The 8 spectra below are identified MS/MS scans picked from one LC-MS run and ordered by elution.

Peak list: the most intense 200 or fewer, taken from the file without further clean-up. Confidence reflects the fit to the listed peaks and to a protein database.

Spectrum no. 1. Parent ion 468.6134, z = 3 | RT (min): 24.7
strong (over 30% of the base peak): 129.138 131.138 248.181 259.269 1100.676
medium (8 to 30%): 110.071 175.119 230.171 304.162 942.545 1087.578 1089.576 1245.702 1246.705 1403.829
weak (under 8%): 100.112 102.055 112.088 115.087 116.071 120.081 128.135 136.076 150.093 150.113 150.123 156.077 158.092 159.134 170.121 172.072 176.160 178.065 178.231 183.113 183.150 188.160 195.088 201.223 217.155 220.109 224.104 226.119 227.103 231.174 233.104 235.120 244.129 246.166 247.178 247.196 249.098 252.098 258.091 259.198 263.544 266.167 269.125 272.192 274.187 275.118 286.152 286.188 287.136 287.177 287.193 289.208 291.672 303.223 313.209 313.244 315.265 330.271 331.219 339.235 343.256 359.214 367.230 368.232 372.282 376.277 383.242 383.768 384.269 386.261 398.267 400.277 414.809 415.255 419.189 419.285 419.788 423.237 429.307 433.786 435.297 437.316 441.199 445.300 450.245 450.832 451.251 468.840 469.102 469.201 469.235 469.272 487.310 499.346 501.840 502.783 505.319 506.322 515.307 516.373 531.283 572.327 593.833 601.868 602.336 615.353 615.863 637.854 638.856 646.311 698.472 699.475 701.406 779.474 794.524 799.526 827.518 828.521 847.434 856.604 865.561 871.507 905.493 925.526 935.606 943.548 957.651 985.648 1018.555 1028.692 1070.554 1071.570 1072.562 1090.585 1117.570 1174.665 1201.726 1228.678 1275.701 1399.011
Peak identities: 129.138 tag reporter, 131.138 tag reporter, 1100.676 b_6, 304.162 y_2, 230.171 whole tag, 1403.829 precursor, 175.119 y_1, 856.604 b_4, 400.277 b_2, 985.648 b_5, 158.092 y_1-17, 957.651 a_5, 499.346 b_3, 287.136 y_2-17, 372.282 a_2, 112.088 imm R-17, 287.193 b_1, 286.152 y_2-18, 701.406 internal-VK[+229.1629]ED, 419.189 y_3, 602.336 internal-K[+229.1629]ED, 128.135 tag reporter, 502.783 y_6^2+, 102.055 imm E, 905.493 y_5, 259.198 a_1, 231.174 whole tag isotope
Proposed peptide: [+229.1629]-GIVK[+229.1629]EDER
ID confidence: high, 99%
Alternative assignments: none in contention

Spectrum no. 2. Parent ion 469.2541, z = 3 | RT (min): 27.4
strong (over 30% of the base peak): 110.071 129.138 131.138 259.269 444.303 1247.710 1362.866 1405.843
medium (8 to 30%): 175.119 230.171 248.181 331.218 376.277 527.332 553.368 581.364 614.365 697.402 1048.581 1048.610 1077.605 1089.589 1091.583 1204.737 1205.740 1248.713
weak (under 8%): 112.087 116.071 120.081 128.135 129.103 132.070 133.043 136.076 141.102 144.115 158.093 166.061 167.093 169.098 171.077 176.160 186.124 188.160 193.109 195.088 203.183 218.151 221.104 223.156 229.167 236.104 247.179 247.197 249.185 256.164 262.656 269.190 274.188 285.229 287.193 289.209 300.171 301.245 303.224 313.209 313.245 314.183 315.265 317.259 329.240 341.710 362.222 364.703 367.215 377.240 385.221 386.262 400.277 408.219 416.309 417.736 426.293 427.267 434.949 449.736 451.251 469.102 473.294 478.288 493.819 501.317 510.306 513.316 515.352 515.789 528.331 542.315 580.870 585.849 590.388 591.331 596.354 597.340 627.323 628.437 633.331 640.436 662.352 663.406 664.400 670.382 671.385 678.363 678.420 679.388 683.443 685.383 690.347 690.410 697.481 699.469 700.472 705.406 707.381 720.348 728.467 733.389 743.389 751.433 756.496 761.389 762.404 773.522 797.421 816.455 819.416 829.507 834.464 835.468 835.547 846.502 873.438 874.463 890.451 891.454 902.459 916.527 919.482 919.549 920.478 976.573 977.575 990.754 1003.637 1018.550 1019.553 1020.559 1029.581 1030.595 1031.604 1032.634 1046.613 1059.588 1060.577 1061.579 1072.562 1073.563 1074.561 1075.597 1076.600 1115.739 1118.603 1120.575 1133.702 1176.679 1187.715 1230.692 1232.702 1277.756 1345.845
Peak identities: 444.303 b_2, 129.138 tag reporter, 131.138 tag reporter, 110.071 imm H, 230.171 whole tag, 581.364 b_3, 553.368 a_3, 614.365 y_6-64, 331.218 b_1, 175.119 y_1, 527.332 y_5-64, 416.309 a_2, 664.400 b_4-64, 158.093 y_1-17, 751.433 b_5-64, 303.224 a_1, 426.293 b_2-18, 314.183 y_3-17, 427.267 y_4-17, 364.703 b_4^2+, 797.421 b_5-18, 678.363 y_6, 408.219 b_5^2+, 112.087 imm R-17, 128.135 tag reporter, 591.331 y_5, 528.331 y_5-64 isotope, 274.188 y_2
Proposed peptide: [+229.1629]-TLHM[+15.9949]SM[+15.9949]LGVR
ID confidence: high, 99%
Alternative assignments: none in contention

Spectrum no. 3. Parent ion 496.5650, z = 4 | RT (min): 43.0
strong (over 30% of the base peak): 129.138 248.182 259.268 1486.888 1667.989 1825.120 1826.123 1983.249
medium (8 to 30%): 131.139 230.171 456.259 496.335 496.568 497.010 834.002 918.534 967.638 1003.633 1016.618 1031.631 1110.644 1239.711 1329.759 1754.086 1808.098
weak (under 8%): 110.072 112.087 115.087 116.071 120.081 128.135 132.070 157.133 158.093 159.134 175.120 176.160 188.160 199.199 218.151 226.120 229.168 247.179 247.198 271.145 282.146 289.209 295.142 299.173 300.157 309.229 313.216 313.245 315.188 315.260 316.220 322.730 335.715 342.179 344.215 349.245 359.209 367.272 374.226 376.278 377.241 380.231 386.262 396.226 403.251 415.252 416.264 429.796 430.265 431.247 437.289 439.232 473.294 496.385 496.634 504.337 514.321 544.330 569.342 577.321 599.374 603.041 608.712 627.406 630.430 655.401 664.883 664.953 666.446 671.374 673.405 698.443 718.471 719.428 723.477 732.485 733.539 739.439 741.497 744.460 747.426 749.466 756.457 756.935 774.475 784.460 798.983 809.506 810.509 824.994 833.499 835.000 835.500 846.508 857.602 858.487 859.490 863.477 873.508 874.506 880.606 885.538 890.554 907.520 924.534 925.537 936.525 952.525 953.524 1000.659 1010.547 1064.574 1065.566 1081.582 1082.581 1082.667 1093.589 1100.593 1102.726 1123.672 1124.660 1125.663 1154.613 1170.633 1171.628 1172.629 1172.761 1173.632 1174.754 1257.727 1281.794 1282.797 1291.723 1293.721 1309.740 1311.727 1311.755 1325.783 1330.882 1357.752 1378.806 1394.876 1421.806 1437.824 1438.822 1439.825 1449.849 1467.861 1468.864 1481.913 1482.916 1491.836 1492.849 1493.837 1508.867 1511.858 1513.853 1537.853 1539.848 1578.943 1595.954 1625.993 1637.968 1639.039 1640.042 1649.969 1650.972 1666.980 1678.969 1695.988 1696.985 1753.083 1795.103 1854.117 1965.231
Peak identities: 1983.249 precursor, 129.138 tag reporter, 131.139 tag reporter, 230.171 whole tag, 496.568 precursor^4+, 967.638 y_4, 1016.618 b_5, 376.278 y_1, 1082.667 y_5, 431.247 b_2, 1640.042 y_8, 120.081 imm F, 344.215 b_1, 544.330 b_3, 880.606 y_3, 128.135 tag reporter, 403.251 a_2, 316.220 a_1, 733.539 y_2, 367.272 y_2^2+
Proposed peptide: [+229.1629]-NSIK[+229.1629]DSFK[+229.1629]K[+229.1629]
ID confidence: fairly high, 90%
Alternative assignments: none in contention

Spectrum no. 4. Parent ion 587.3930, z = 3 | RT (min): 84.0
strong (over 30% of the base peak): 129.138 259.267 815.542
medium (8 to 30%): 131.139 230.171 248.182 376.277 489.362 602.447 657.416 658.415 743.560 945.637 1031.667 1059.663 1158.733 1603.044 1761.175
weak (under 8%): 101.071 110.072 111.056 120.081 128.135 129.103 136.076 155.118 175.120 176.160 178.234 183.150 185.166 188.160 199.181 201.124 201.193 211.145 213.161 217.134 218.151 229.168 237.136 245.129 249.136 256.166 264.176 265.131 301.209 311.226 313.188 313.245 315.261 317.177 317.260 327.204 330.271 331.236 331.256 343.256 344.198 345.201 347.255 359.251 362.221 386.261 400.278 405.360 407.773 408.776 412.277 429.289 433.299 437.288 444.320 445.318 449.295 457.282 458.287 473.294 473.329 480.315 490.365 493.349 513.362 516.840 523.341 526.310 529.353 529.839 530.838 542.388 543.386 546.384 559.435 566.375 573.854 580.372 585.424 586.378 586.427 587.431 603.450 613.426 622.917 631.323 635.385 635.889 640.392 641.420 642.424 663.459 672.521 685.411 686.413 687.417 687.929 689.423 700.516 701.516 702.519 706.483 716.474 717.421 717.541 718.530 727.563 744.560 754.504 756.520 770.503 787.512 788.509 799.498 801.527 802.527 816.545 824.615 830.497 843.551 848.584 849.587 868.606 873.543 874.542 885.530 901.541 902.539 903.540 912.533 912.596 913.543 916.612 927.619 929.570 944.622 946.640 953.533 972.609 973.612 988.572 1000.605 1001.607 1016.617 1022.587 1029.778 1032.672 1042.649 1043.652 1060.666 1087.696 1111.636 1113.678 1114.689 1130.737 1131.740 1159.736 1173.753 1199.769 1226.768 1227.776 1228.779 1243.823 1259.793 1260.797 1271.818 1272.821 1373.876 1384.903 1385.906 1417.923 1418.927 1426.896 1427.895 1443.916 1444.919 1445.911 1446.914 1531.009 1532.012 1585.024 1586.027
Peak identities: 815.542 b_3, 129.138 tag reporter, 131.139 tag reporter, 945.637 y_6, 230.171 whole tag, 1059.663 b_5, 1031.667 a_5, 376.277 y_1, 602.447 y_3, 489.362 y_2, 1158.733 b_6, 946.640 y_6 isotope, 701.516 y_4, 1130.737 a_6, 1271.818 b_7, 700.516 b_2, 343.256 b_1, 315.261 a_1, 344.198 internal-PFV, 1060.666 b_5 isotope, 530.838 y_7^2+, 245.129 internal-PF, 1272.821 b_7 isotope, 912.596 b_4, 473.294 internal-K[+229.1629]D, 848.584 y_5, 1417.923 y_8, 672.521 a_2, 1418.927 y_8 isotope, 120.081 imm F, 585.424 y_3-17, 217.134 internal-PF-28, 457.282 internal-PFVL, 603.450 y_3 isotope, 1243.823 a_7, 1384.903 b_8, 702.519 y_4 isotope, 1159.736 b_6 isotope, 490.365 y_2 isotope, 1385.906 b_8 isotope, 816.545 b_3 isotope, 128.135 tag reporter, 849.587 y_5 isotope, 359.251 y_1-17, 717.421 internal-K[+229.1629]DPF, 1131.740 a_6 isotope, 345.201 internal-PFV isotope, 185.166 internal-VL-28, 458.287 internal-PFVL isotope, 213.161 internal-VL, 1032.672 a_5 isotope
Proposed peptide: [+229.1629]-IK[+229.1629]DPFVLLK[+229.1629]
ID confidence: high, 99%
Alternative assignments: none in contention

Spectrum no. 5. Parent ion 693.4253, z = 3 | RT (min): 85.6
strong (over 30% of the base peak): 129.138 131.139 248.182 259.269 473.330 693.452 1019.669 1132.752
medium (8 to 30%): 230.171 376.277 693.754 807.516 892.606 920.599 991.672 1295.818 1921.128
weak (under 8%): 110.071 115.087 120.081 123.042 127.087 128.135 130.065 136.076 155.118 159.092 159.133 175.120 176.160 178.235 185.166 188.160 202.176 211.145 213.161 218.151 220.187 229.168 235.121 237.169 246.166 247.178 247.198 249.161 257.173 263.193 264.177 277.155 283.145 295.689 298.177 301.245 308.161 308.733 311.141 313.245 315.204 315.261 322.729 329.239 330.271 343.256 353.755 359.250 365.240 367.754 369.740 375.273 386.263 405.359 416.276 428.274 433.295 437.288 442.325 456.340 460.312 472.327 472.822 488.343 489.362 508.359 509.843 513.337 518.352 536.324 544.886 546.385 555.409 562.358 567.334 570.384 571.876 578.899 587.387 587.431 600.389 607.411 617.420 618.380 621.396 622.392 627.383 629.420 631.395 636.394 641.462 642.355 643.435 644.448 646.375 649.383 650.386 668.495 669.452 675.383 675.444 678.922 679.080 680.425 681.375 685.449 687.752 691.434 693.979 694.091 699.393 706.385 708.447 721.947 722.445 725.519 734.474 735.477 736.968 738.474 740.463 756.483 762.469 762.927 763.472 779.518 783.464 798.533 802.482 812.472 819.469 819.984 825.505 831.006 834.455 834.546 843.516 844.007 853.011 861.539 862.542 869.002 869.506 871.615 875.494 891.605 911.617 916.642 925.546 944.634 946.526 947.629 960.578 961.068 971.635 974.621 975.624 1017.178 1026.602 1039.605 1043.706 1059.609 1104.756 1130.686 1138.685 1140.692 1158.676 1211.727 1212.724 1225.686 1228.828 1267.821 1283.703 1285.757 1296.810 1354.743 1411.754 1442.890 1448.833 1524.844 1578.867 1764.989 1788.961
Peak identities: 129.138 tag reporter, 131.139 tag reporter, 1019.669 b_5, 1132.752 b_6, 473.330 y_2, 230.171 whole tag, 920.599 b_4, 376.277 y_1, 892.606 a_4, 1295.818 b_7, 807.516 b_3, 991.672 a_5, 779.518 a_3, 136.076 imm Y, 636.394 y_3, 1267.821 a_7, 783.464 y_4, 1104.756 a_6, 120.081 imm F, 946.526 y_5, 1059.609 y_6, 322.729 b_2^2+, 644.448 b_2, 721.947 b_8^2+, 237.169 y_2^2+, 128.135 tag reporter, 1158.676 y_7, 1296.810 b_7 isotope, 687.752 precursor-17^3+, 1442.890 b_8, 359.250 y_1-17, 722.445 b_8^2+ isotope, 618.380 y_3-18
Proposed peptide: [+229.1629]-GK[+229.1629]YIVLYFYPK[+229.1629]
ID confidence: high, 99%
Alternative assignments: none in contention

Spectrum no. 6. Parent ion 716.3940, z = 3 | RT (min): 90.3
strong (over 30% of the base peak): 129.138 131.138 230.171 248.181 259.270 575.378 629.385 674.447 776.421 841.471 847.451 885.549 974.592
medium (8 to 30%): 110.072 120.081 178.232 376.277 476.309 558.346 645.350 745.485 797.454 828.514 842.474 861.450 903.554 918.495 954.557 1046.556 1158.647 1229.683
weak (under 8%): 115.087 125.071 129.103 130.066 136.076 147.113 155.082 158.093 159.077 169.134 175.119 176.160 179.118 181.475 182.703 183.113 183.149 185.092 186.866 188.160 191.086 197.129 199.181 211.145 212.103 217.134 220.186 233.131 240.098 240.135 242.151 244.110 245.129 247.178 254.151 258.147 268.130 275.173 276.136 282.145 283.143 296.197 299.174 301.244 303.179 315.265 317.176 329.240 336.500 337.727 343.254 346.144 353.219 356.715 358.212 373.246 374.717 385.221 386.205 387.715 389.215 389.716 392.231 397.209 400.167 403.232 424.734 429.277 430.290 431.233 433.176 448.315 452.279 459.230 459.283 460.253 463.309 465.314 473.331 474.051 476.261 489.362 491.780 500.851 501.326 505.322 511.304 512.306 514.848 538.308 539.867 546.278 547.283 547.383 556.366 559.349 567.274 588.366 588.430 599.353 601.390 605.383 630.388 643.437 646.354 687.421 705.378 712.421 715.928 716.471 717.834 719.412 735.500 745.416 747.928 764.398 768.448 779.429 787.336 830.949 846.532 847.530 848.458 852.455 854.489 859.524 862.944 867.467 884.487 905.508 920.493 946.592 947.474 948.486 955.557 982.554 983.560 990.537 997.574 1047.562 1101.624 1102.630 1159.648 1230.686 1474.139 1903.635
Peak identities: 776.421 b_6, 841.471 y_8, 629.385 b_5, 847.451 b_7, 131.138 tag reporter, 129.138 tag reporter, 230.171 whole tag, 120.081 imm F, 918.495 b_8, 558.346 b_4, 1158.647 y_11, 645.350 y_6, 1046.556 b_10, 842.474 y_8 isotope, 1229.683 y_12, 954.557 y_9, 329.240 b_1, 175.119 y_1, 1101.624 y_10, 712.421 b_6-64, 546.278 y_5, 982.554 b_10-64, 501.326 b_3, 473.331 a_3, 158.093 y_1-17, 358.212 internal-FIP, 353.219 internal-PVVG, 303.179 y_3, 601.390 a_5, 301.244 a_1, 1230.686 y_12 isotope, 1159.648 y_11 isotope, 296.197 internal-PVV, 955.557 y_9 isotope, 276.136 internal-AGF, 430.290 b_2, 630.388 b_5 isotope, 848.458 b_7 isotope, 646.354 y_6 isotope, 1102.630 y_10 isotope, 1047.562 b_10 isotope, 983.560 b_10-64 isotope, 559.349 b_4 isotope, 547.283 y_5 isotope
Proposed peptide: [+229.1629]-VTAGAM[+15.9949]AAAGFIPVVGWAGR
ID confidence: high, 99%
Alternative assignments: none in contention

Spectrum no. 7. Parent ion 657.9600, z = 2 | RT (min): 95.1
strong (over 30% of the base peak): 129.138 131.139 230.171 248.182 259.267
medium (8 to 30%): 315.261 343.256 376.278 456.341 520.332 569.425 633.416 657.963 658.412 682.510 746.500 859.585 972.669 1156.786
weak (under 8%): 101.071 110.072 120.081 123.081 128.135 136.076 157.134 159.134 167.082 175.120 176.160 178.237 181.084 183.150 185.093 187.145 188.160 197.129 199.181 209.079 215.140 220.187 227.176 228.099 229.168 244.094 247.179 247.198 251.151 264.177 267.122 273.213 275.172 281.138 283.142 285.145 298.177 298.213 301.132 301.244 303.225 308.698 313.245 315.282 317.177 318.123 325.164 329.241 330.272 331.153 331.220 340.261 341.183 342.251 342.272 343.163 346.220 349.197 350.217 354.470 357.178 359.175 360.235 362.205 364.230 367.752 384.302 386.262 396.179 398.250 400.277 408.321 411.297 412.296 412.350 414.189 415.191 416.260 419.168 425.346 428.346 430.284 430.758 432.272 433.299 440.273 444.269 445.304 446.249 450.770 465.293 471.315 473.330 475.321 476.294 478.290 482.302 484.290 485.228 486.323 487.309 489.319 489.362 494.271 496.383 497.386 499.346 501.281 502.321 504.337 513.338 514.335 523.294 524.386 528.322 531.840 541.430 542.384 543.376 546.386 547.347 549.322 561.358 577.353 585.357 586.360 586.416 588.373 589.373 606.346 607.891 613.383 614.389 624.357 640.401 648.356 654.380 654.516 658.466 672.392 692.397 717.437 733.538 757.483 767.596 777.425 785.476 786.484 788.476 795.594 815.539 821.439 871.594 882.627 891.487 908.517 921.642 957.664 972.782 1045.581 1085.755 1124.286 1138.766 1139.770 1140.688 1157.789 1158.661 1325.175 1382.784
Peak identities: 230.171 whole tag, 129.138 tag reporter, 131.139 tag reporter, 657.963 precursor^2+, 569.425 b_3, 456.341 b_2, 343.256 b_1, 520.332 y_3, 682.510 b_4, 633.416 y_4, 315.261 a_1, 376.278 y_1, 972.669 y_7, 746.500 y_5, 859.585 y_6, 433.299 y_2, 795.594 b_5, 658.466 precursor^2+ isotope, 227.176 internal-LL, 882.627 b_6, 428.346 a_2, 541.430 a_3, 199.181 internal-LL-28, 340.261 internal-LLL, 654.516 a_4, 767.596 a_5, 128.135 tag reporter, 921.642 b_7-18, 502.321 y_3-18, 308.698 y_4-17^2+
Proposed peptide: [+229.1629]-ILLLISGK[+229.1629]
ID confidence: high, 99%
Alternative assignments: none in contention

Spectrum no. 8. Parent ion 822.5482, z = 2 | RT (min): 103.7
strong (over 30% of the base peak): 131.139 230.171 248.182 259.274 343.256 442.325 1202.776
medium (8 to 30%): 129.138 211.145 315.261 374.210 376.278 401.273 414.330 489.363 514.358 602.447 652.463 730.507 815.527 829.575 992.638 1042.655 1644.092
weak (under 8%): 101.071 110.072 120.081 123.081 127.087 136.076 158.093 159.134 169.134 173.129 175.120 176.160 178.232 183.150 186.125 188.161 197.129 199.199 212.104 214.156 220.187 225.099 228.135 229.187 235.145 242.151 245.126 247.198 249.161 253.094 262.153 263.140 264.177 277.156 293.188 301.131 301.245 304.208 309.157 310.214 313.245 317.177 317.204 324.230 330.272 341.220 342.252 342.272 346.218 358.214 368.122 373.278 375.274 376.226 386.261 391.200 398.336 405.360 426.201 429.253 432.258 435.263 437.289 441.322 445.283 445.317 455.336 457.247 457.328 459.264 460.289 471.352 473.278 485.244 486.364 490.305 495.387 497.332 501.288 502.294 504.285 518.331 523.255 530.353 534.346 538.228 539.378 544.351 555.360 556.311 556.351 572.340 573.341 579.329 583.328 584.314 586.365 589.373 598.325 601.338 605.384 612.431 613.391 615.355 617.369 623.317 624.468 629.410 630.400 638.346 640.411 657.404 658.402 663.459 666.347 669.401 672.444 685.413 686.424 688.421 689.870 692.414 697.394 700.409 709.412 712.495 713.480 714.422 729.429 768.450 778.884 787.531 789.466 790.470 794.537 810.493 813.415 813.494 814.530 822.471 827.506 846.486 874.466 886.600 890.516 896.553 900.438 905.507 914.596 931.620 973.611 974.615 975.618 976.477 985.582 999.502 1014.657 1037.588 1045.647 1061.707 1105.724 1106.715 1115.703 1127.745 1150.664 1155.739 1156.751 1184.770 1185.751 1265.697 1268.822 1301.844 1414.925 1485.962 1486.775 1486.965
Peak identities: 343.256 b_1, 131.139 tag reporter, 230.171 whole tag, 442.325 b_2, 1202.776 y_8, 315.261 a_1, 376.278 y_1, 129.138 tag reporter, 489.363 y_2, 414.330 a_2, 730.507 y_4, 602.447 y_3, 374.210 internal-PLY, 1644.092 precursor, 815.527 b_5, 829.575 y_5, 211.145 internal-PL, 992.638 y_6, 652.463 b_4, 1042.655 b_7, 183.150 internal-PL-28, 601.338 internal-PLYVQ, 473.278 internal-VPLY, 914.596 b_6, 714.422 internal-PLYVQL, 713.480 y_4-17, 787.531 a_5, 136.076 imm Y, 1301.844 y_9, 624.468 a_4, 391.200 internal-YVQ, 1155.739 b_8, 1105.724 y_7, 539.378 b_3, 228.135 internal-VQ, 235.145 internal-YV-28, 504.285 internal-LYVQ, 341.220 internal-VQL, 1185.751 y_8-17, 712.495 y_4-18, 197.129 internal-VP, 263.140 internal-YV, 310.214 internal-VPL, 242.151 internal-QL, 1014.657 a_7, 471.352 y_2-18, 1268.822 b_9, 277.156 internal-LY, 886.600 a_6, 101.071 imm Q, 169.134 internal-VP-28, 214.156 internal-QL-28, 1156.751 b_8 isotope, 249.161 internal-LY-28, 376.226 internal-LYV, 1127.745 a_8
Proposed peptide: [+229.1629]-LVPLYVQLLK[+229.1629]
ID confidence: high, 99%
Alternative assignments: none in contention

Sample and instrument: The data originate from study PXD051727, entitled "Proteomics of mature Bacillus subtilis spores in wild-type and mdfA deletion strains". The sample originates from Bacillus subtilis PY79. Recorded for this sample: strain: PY79; material: mature spores; extract: high pH reversed-phase peptide fraction; fraction: 8. Cleavage enzyme: trypsin. Data were collected on Orbitrap Fusion.